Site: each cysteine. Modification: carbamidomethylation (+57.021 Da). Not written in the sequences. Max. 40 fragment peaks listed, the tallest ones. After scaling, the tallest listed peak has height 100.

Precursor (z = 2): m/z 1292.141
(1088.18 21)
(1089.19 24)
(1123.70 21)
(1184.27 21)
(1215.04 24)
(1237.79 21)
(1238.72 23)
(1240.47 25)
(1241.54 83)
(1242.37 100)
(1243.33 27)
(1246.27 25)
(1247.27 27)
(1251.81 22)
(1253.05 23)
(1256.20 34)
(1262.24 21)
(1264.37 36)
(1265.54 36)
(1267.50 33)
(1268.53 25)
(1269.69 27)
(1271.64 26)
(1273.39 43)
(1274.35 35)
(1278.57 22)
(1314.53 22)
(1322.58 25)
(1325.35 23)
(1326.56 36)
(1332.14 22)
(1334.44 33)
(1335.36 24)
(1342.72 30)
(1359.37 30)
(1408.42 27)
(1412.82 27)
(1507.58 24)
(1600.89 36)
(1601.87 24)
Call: LESLLAGEAVGMSMAATTSDVAVGFR
Reliability: 60%
Observed mass: 2582.267 Da
Matched peaks: y11 (1123.70), y14 (1412.82), y16 (1600.89), y16 isotope (1601.87)

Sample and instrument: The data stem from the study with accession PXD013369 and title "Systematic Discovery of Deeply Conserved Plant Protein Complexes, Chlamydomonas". The origin of the sample is Chlamydomonas reinhardtii. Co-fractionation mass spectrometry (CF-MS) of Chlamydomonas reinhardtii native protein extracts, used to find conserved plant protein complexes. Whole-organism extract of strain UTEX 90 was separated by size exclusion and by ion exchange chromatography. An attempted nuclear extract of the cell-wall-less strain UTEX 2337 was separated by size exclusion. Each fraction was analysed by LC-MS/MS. Native lysis (liquid N2 grinding, freeze-thaw, NP40 buffer, sonication) or CelLytic PN nuclear extraction; SEC (BioSep-SEC-s4000) or mixed-bed ion exchange (PolyWAX-PolyWAX-PolyCAT); trypsin digestion (SP3 or in solution); C18 desalting; 75 min topspeed CID LC-MS/MS on Orbitrap Fusion or Fusion Lumos. The sample: run type: fraction series; strain: UTEX 2337 (cell wall-less); material: whole cells; extract: nuclear extract (CelLytic PN kit); method: size exclusion fractionation (BioSep-SEC-s4000), Orbitrap Fusion; fraction: 27. Proteins were digested with trypsin. Low-resolution MS/MS; allow 0.5 m/z on fragment masses.